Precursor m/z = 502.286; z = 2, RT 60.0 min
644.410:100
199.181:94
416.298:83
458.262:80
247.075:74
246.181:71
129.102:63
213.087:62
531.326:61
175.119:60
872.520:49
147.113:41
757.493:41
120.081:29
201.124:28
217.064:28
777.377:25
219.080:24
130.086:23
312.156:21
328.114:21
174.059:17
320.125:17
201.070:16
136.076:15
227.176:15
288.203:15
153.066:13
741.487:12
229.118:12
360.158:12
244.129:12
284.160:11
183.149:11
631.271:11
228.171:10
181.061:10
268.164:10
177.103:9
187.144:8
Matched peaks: [(175.119, "y1"), (288.203, "y2"), (416.298, "y3"), (531.326, "y4"), (644.410, "y5"), (757.493, "y6"), (872.520, "y7"), (247.075, "b2"), (360.158, "b3"), (219.080, "a2")]
Plausible peptides:
- MDILDKLR | almost certain, 99%
Molecular formula: C43H78N12O13S; Share of listed intensity explained: 39%; Bonds covered: 7 of 7; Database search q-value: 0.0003; Source protein: Pyridoxal 5'-phosphate synthase subunit PdxS (pdxS, Q73QI7); Location: 1-8; Neutral mass: 1002.557 Da; Order not shown by the fragments: none

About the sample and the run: Source organism: Treponema denticola ATCC 35405. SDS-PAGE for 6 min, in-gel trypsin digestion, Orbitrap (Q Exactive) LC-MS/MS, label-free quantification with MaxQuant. The sample: strain: ATCC 35405. Protease: trypsin. Which instrument and fragmentation? Q Exactive and HCD.